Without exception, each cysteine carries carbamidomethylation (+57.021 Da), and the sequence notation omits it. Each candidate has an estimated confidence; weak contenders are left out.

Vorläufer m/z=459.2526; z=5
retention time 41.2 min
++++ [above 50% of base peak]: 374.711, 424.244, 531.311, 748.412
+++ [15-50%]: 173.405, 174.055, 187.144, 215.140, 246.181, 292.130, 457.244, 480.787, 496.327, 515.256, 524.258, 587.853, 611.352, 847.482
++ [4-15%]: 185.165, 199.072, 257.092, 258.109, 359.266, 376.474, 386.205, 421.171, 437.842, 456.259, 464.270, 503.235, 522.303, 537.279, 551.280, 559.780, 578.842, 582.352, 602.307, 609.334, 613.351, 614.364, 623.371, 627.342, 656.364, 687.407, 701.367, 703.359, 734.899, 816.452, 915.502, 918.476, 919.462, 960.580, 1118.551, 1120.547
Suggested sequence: TW(kyn)EQLKQEALTLVHDHLVK
Certainty: 0.90
Other candidates: none
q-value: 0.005
Protein match: Putative ABC transporter-binding protein (FEAC_27220, A0A0D8FQH5)
Residues: 185-203
Organism: Ferrimicrobium acidiphilum
Observed mass: 2291.227 Da
Annotation:
| m/z | ion |
|---|---|
| 246.18 | y2 |
| 359.27 | y3 |
| 496.33 | y4 |
| 611.35 | y5 |
| 748.41 | y6 |
| 374.71 | y6^2 |
| 847.48 | y7 |
| 424.24 | y7^2 |
| 480.79 | y8^2 |
| 531.31 | y9^2 |
| 587.85 | y10^2 |
| 623.37 | y11^2 |
| 292.13 | b2 |
| 421.17 | b3 |
| 918.48 | b7 |
| 524.26 | b8^2 |
| 1118.55 | b9 |
| 559.78 | b9^2 |
| 522.30 | y9-18^2 |
| 578.84 | y10-18^2 |
| 614.36 | y11-18^2 |
| 515.26 | b8-18^2 |
| 187.14 | internal LT-28 |
| 215.14 | internal LT |
| 258.11 | internal EQ |
| 386.21 | internal KQE |
| 457.24 | internal KQEA |
| 503.24 | internal HDHL |

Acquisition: Organism(s): Ferrimicrobium acidiphilum DSM 19497. Experimental condition: strain: DSM 19497; material: cells. Enzyme: trypsin. The peptide ions were fragmented by HCD; the mass spectrometer was Orbitrap Fusion.